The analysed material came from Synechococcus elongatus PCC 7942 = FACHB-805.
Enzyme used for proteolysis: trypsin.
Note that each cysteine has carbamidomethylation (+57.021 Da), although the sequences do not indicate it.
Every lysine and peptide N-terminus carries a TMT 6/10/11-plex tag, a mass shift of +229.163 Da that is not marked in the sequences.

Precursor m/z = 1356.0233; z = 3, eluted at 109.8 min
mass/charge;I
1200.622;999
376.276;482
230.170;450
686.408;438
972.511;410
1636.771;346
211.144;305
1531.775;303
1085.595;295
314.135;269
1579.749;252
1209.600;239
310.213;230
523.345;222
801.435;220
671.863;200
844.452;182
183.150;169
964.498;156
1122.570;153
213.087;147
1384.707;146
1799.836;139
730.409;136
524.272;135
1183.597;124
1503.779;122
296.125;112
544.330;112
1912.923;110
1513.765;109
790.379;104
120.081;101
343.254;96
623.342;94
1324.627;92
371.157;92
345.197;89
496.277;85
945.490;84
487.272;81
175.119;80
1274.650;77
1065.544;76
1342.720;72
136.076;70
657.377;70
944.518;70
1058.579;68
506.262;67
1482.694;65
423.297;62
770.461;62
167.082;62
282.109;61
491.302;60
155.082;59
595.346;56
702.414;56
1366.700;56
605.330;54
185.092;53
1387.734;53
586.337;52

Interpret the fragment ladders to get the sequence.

The precursor ion (m/z 1356.0233, charge 3+) has a neutral mass of 4065.048 Da.

Take water plus a proton (19.018) as the start and read the y series from the C-terminus:
y1 376.276: +357.258 = K(+229.16)
y2 523.345: +147.069 = F
y3 686.408: +163.063 = Y
y4 801.435: +115.027 = D
y5 964.498: +163.063 = Y
y6 1065.544: +101.046 = T
y7 1122.570: +57.026 = G
y8 1209.600: +87.030 = S
y9 1324.627: +115.027 = D
y11 1482.694: +158.067 = possibly A + S, or G + T
y12 1579.749: +97.055 = P
y13 1636.771: +57.022 = G
y14 1799.836: +163.065 = Y
y15 1912.923: +113.087 = L/I
Step from the final y ion to the whole peptide (MH+): 2153.13 = a gap that this step does not resolve

With a proton (1.007) as the starting point, the b ladder from the N-terminus reads:
b1 343.254: +342.247 = L/I with the terminal +229.16
b3 544.330: +201.076 = possibly N + S
b4 730.409: +186.079 = W
b5 844.452: +114.043 = N
b6 972.511: +128.059 = Q
b7 1085.595: +113.084 = L/I
b8 1200.622: +115.027 = D
b10 1384.707: +184.085 = possibly P + S
b11 1531.775: +147.068 = F

Joining the ladders at b 1531.775 and y 1912.923: 622.36 = a gap that this step does not resolve

These singly charged ions give only part of the sequence: L(201.076 Da)WNQLD(184.085 Da)F(622.36 Da)LYGP(158.067 Da)DSGTYDYFK. Any L could be I.

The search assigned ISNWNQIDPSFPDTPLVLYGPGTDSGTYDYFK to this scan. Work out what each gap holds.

The gap of 201.076 is SN, calculated 201.075.
The gap of 184.085 is PS, calculated 184.085.
The gap of 622.36 is PDTPLV, calculated 622.333.
The gap of 158.067 is GT, calculated 158.069.
Total: 4065.009 Da calculated, 4065.048 Da from the precursor.

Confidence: high, 90%
Interpreted peaks:
immonium F: 120.081
immonium Y: 136.076
GP internal: 155.082
PS-H2O internal: 167.082
PL-CO internal: 183.150
PS internal: 185.092
PL internal: 211.144
DP internal: 213.087
tag ion: 230.170
PDT-H2O internal: 296.125
PLV internal: 310.213
PDT internal: 314.135
b(1)+: 343.254
PGTD internal: 371.157
y(1)+: 376.276
PLVL internal: 423.297
y(2)+: 523.345
y(6)-H2O++: 524.272
b(3)+: 544.330
PDTPLV internal: 623.342
y(3)+: 686.408
a(4)+: 702.414
b(4)+: 730.409
y(12)++: 790.379
y(4)+: 801.435
b(5)+: 844.452
a(6)+: 944.518
y(5)+: 964.498
b(6)+: 972.511
y(6)+: 1065.544
b(7)+: 1085.595
y(7)+: 1122.570
b(8)-NH3+: 1183.597
b(8)+: 1200.622
y(8)+: 1209.600
y(9)+: 1324.627
b(10)-H2O+: 1366.700
b(10)+: 1384.707
y(11)+: 1482.694
a(11)+: 1503.779
b(11)-H2O+: 1513.765
b(11)+: 1531.775
y(12)+: 1579.749
y(13)+: 1636.771
y(14)+: 1799.836
y(15)+: 1912.923